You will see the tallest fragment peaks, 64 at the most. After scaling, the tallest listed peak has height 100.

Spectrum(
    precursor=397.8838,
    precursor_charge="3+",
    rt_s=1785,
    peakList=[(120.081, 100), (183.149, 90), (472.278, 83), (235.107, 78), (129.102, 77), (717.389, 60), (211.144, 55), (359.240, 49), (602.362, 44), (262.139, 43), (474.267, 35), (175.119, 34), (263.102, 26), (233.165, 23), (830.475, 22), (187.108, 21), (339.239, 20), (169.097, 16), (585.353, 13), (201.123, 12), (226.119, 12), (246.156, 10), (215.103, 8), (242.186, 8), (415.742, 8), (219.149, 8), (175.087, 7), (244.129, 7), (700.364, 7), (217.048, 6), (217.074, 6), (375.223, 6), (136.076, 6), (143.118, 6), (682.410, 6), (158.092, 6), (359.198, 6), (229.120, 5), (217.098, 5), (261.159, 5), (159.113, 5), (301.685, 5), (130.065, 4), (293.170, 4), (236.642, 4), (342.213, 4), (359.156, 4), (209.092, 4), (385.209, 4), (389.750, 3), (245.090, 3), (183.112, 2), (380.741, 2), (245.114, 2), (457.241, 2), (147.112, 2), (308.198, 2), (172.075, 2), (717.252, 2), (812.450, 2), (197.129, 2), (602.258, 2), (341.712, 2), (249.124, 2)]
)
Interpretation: VDFLDKDLAR [99%]
Modified residues: none; Formula: C53H86N14O17; Backbone bonds with an ion: 8 of 9; Protein: 26S proteasome regulatory subunit RPN7 (AA0117_g5265, A0A177DHM7); Peptide ends: one end was not made by the enzyme; Order taken from the database: V1-D2
Marked peaks: 175.12 (y1) | 246.16 (y2) | 359.24 (y3) | 474.27 (y4) | 602.36 (y5) | 301.69 (y5^2) | 717.39 (y6) | 359.20 (y6^2) | 830.48 (y7) | 415.74 (y7^2) | 215.10 (b2) | 158.09 (y1-NH3) | 342.21 (y3-NH3) | 293.17 (y5-NH3^2) | 457.24 (b4-H2O) | 700.36 (b6-H2O) | 187.11 (a2) | 359.16 (internal-DKD) | 120.08 (imm. F)

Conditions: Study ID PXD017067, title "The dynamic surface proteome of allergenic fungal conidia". Digestion enzyme: trypsin. Mass spectrometer used: Q Exactive.